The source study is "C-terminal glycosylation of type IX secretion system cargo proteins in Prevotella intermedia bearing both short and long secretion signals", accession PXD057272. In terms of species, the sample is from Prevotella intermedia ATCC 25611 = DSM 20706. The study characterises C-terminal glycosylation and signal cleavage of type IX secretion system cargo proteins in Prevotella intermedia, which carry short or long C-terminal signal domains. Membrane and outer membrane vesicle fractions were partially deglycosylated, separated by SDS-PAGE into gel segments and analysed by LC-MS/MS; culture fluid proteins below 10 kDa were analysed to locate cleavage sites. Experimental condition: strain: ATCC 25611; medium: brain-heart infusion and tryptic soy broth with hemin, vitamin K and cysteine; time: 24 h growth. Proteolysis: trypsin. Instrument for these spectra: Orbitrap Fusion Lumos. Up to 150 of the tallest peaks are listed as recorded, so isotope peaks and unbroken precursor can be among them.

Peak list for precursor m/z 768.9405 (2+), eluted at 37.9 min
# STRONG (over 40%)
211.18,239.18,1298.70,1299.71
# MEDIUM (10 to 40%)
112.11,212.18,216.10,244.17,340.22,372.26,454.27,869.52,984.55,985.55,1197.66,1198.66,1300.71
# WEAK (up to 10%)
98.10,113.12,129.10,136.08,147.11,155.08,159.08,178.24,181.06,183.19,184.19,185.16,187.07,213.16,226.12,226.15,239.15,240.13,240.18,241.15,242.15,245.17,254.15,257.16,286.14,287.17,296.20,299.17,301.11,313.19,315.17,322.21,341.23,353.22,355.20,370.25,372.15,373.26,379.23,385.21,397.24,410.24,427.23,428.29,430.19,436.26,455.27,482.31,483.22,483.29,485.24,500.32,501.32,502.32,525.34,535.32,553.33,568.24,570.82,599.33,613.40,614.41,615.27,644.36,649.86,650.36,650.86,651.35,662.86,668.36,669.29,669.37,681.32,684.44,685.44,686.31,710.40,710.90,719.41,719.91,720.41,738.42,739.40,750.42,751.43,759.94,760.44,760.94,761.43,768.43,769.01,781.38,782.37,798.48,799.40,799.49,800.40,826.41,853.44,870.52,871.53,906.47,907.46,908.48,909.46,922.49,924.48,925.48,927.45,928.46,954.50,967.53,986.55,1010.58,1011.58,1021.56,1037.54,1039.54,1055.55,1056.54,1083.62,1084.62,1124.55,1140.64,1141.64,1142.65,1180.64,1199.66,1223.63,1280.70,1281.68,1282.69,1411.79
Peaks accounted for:
y1: 147.11
y2: 244.17
y3: 372.26
y4: 500.32
y5: 613.40
y6: 684.44
y7: 798.48
y8: 869.52
y9: 984.55
y10: 1083.62
y11: 1140.64
y11(2+): 570.82
y12: 1197.66
y12(2+): 599.33
y13: 1298.70
y13(2+): 649.86
y14: 1411.79
b2: 239.18
b3: 340.22
b4: 397.24
b5: 454.27
b6: 553.33
b7: 668.36
b8: 739.40
b9: 853.44
b10: 924.48
y1-18: 129.10
y2-18: 226.15
y4-18: 482.31
y4-17: 483.29
y9-17: 967.53
y12-17: 1180.64
y13-18: 1280.70
y13-17: 1281.68
b3-18: 322.21
b4-18: 379.23
b5-18: 436.26
b6-18: 535.32
b7-18: 650.36
b10-18: 906.47
a1: 98.10
a2: 211.18
a6: 525.34
p-18(2+): 759.94
int(TG): 159.08
int(DA): 187.07
int(TGG): 216.10
int(LQ): 242.15
int(QK): 257.16
int(VDA): 286.14
int(NAL): 299.17
int(DAN): 301.11
int(ALQ): 313.19
int(TGGV): 315.17
int(LQK): 370.25
int(DANA): 372.15
int(NALQ): 427.23
a2 iso1: 212.18
b2 iso1: 240.18
y2 iso1: 245.17
b3 iso1: 341.23
y3 iso1: 373.26
b5 iso1: 455.27
y4 iso1: 501.32
y4 iso2: 502.32
y5 iso1: 614.41
b7-18 iso1: 651.35
b7 iso1: 669.37
y6 iso1: 685.44
p-18(2+) iso1: 760.44
p-18(2+) iso2: 760.94
p-18(2+) iso3: 761.43
y7 iso1: 799.49
y8 iso1: 870.52
y8 iso2: 871.53
b10-18 iso1: 907.46
b10 iso1: 925.48
y9 iso1: 985.55
y9 iso2: 986.55
y10 iso1: 1084.62
y11 iso1: 1141.64
y11 iso2: 1142.65
y12 iso1: 1198.66
y12 iso2: 1199.66
y13-17 iso1: 1282.69
y13 iso1: 1299.71
y13 iso2: 1300.71
First choice: (+26)-VLTGGVDANALQKPK
Conf.: 0.45